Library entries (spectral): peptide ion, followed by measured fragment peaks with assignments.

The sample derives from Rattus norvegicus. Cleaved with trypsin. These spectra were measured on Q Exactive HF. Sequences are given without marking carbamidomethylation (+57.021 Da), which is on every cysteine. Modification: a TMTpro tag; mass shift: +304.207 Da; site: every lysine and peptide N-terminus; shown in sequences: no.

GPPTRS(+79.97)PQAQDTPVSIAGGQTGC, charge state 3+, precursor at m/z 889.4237
2088.048 = 14 (b17)
2017.006 = 4 (b16)
1998.998 = 19 (b16-H2O)
1991.066 = 6
1919.032 = 10 (b16-H3PO4)
1903.922 = 15 (b15)
1901.017 = 15
1891.030 = 6
1885.911 = 100 (b15-H2O)
1873.017 = 4
1867.896 = 16
1823.956 = 6
1816.890 = 33 (b14)
1805.944 = 39 (b15-H3PO4)
1798.880 = 7 (b14-H2O)
1788.926 = 37
1778.958 = 5
1770.905 = 5
1736.927 = 12
1718.919 = 33 (b14-H3PO4)
1690.919 = 8
1620.763 = 61 (b12)
1602.756 = 92 (b12-H2O)
1592.770 = 6 (a12)
1540.808 = 18
1522.792 = 43 (b12-H3PO4)
1519.721 = 77 (b11)
1504.781 = 24
1501.711 = 8 (b11-H2O)
1494.795 = 7
1478.782 = 11
1439.753 = 15
1421.744 = 44 (b11-H3PO4)
1404.696 = 22 (b10)
1376.697 = 5 (a10)
1324.732 = 5
1306.718 = 6 (b10-H3PO4)
1276.636 = 21 (b9)
1205.599 = 25 (b8)
1046.494 = 7 (y11)
995.525 = 6
995.010 = 4
980.486 = 8 (b6)
894.470 = 25
882.510 = 53 (b6-H3PO4)
859.410 = 7 (b13++)
850.903 = 5 (b13-NH3++)
837.403 = 5
813.489 = 11 (b5)
810.428 = 8 (b13-H3PO4++)
792.877 = 4
788.872 = 9
650.255 = 18 (y7)
589.306 = 4
579.218 = 12 (y6)
561.208 = 5 (y6-H2O)
554.315 = 4 (b8-H3PO4++)
548.372 = 8
465.176 = 4 (y4)
451.319 = 8
447.166 = 7 (y4-H2O)
415.193 = 6
397.183 = 4
383.167 = 6
380.156 = 4
379.233 = 4
362.236 = 22 (b1)
344.156 = 13 (int. GGQT)
337.117 = 42 (y3)
327.129 = 7
326.146 = 5
314.145 = 10 (int. AGGQ)
305.214 = 8 (whole tag)
287.135 = 5 (int. GQT)
284.160 = 8 (int. PVS)
269.124 = 8 (int. GQT-H2O)
266.150 = 21 (int. PVS-H2O)
243.109 = 11 (int. GGQ)
236.070 = 36 (y2)
230.170 = 8
230.113 = 5 (int. QT)
226.119 = 5 (int. PQ)
213.087 = 8
212.103 = 6 (int. QT-H2O)
203.114 = 7
201.123 = 4 (int. SI)
197.128 = 5 (int. PV)
186.087 = 11 (int. GQ)
185.092 = 4
179.048 = 69 (y1)
173.128 = 4 (int. SI-CO)
169.133 = 11 (int. PV-CO)
169.097 = 4
162.022 = 5
152.057 = 17
141.066 = 5
136.062 = 8
115.050 = 5 (int. GG)
112.050 = 10
110.071 = 6
Certainty: 98%